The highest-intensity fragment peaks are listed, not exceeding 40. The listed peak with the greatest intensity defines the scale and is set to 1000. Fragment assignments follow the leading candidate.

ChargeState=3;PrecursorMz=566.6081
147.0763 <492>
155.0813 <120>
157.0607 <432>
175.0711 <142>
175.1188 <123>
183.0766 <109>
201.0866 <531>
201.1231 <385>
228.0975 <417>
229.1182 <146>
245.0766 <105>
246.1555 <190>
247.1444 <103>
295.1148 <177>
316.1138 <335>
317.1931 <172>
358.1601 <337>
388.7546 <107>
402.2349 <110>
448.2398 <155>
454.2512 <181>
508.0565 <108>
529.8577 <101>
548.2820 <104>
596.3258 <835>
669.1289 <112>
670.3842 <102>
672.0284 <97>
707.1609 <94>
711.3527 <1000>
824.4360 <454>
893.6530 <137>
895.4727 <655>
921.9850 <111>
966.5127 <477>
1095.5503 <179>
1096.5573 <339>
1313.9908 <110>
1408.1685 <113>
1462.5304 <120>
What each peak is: y1 at 175.1188, y2 at 246.1555, y3 at 317.1931, y4 at 454.2512, y6 at 596.3258, y7 at 711.3527, y8 at 824.4360, y9 at 895.4727, y9²⁺ at 448.2398, y10 at 966.5127, y11 at 1095.5503, y11²⁺ at 548.2820, b2 at 175.0711, b2-H2O at 157.0607, b3-H2O at 228.0975, a2 at 147.0763, internal AE-H2O at 183.0766, internal AE at 201.0866, internal DI-CO at 201.1231, internal DI at 229.1182, internal ED at 245.0766, internal AED at 316.1138, internal EDI at 358.1601
Possible peptides:
1. SSAEDIEAALDAAHAAR (99%)
Modified residues: none
Elemental formula: C69H112N22O28
Calculated monoisotopic mass: 1696.8016 Da
Matched intensity: 79%
Bond coverage: 11 of 16
Source protein: Aldehyde dehydrogenase (THSYN_11365, A0A2K8U8X9)
Taxon: Candidatus Thiodictyon
Precursor neutral mass: 1696.802 Da
Stretches of unproven order: A3-I6

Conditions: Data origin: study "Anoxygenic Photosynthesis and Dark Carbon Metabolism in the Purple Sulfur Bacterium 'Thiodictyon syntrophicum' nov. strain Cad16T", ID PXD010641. The sample analysed here came from Candidatus Thiodictyon syntrophicum str. Cad16. Recorded for this sample: strain: Cad16T; genome: GCA_002813775.1; material: cells from in situ dialysis bag culture; medium: autotrophic Pfennig's medium II; setting: Lake Cadagno chemocline, in situ. enzyme=trypsin. Acquisition details: instrument Q Exactive, fragmentation HCD.